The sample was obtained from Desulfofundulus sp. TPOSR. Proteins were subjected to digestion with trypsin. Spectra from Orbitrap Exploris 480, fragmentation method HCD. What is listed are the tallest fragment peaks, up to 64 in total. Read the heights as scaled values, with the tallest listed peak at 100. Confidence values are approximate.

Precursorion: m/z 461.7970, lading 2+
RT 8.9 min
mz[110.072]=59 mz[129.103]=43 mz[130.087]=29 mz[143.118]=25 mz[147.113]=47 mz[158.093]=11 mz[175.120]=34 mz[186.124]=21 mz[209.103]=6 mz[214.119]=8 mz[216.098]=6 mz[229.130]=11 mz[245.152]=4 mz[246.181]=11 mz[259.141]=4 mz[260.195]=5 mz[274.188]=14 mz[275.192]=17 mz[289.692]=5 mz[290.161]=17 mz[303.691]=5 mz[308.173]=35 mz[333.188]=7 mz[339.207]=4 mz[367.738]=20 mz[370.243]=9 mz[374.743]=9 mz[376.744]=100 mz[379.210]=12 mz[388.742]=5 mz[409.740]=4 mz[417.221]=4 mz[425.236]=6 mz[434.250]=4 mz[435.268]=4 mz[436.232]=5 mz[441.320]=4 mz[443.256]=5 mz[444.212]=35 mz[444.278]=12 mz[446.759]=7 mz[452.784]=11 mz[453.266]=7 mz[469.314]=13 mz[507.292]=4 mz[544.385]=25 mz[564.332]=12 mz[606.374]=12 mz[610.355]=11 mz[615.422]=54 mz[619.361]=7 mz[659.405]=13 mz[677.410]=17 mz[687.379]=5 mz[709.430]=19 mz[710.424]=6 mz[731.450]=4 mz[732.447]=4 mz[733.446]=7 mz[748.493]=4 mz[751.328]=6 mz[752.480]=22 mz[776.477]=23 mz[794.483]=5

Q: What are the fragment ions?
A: 110.072: imm(H) | 129.103: y1-H2O | 130.087: y1-NH3 | 143.118: a2 | 147.113: y1 | 186.124: int GK | 209.103: int HA | 246.181: y2 | 290.161: b3-H2O | 308.173: b3 | 339.207: b7++ | 376.744: y7++ | 379.210: b4 | 388.742: b8++ | 436.232: b5 | 544.385: y5 | 564.332: b6 | 615.422: y6 | 659.405: b7-H2O | 677.410: b7 | 752.480: y7 | 776.477: b8

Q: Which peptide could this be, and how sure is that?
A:
1. GLHAGKLVK, probability 0.99

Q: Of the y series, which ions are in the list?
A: y1, y2, y5, y6 and y7.

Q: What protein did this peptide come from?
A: Alanine--tRNA ligase (alaS, A0A6N7IQ18, Desulfofundulus thermobenzoicus), residues 826 to 834 (shared; other genes: 1).

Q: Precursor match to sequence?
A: Compared with the calculated m/z (461.7953), the error amounts to +3.7 ppm.

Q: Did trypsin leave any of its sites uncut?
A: 1: after K6.